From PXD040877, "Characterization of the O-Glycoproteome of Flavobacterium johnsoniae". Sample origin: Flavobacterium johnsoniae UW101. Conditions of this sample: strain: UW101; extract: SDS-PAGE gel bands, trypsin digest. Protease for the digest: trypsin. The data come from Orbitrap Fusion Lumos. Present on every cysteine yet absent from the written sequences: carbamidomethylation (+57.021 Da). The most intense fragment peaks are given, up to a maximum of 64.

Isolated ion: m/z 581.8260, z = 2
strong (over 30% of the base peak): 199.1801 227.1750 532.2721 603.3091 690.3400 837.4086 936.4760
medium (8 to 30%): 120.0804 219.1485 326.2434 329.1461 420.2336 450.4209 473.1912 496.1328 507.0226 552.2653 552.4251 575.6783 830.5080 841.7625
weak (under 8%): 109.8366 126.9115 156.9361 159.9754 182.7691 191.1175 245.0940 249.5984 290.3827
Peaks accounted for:
ion	m/z
y6	532.2721
y7	603.3091
y8	690.3400
y9	837.4086
y10	936.4760
b2	227.1750
b3	326.2434
a2	199.1801
internal PSGS	329.1461
imm. F	120.0804
Candidates:
* LIVFSAPSGSGK [90%]
Modified residues: none
Elemental formula: C53H87N13O16
Calculated mass: 1161.6394 Da
Mass error: -1.7 ppm
Bond coverage: 5 of 11
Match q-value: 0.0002
From protein: Guanylate kinase (gmk, A5FLY8)
Residues: 6-17
Observed mass: 1161.637 Da
Residues whose order the peaks leave open: P7-K12